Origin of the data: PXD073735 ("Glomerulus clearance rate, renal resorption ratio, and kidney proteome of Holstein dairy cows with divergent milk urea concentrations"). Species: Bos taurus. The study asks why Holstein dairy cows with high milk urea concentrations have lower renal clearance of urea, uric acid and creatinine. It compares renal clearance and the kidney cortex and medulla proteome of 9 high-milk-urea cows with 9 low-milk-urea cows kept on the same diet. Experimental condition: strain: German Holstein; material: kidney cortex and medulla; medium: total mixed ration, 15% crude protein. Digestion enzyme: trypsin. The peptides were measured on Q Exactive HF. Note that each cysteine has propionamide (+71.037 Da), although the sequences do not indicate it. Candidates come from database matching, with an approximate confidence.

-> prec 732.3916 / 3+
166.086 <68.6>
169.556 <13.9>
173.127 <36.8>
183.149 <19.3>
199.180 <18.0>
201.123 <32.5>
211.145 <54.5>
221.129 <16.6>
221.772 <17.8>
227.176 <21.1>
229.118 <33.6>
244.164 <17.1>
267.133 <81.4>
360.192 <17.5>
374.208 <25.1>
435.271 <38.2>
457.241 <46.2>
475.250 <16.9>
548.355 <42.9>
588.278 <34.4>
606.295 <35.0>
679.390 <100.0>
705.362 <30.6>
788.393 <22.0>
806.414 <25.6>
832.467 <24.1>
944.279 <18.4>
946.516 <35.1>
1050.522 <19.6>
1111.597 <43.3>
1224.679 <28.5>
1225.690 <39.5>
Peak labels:
  166.086 y1
  173.127 internal VT-CO
  183.149 internal IP-CO
  199.180 a2
  201.123 internal VT
  211.145 internal IP
  227.176 b2
  267.133 y2
  374.208 internal PLY
  435.271 b4
  548.355 b5
  606.295 internal PLYTM
  679.390 b6
  705.362 internal PLYTMV
  946.516 b9-H2O
  1111.597 b10
  1224.679 b11
  1225.690 b11 isotope
Peptide matches:
1. LLHAIMPSTFIPLYTMVTF (confidence 90%)
Chemical formula: C106H163N21O25S2
Theoretical neutral mass: 2194.1570 Da
Precursor error: -1.9 ppm
Cleavages seen: 8 of 18
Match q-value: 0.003
Protein match: Kynurenine 3-monooxygenase (KMO, A0A3Q1M294)
Residues: 385-403
Residues whose order the peaks leave open: H3-A4, P7-F10, P12-V17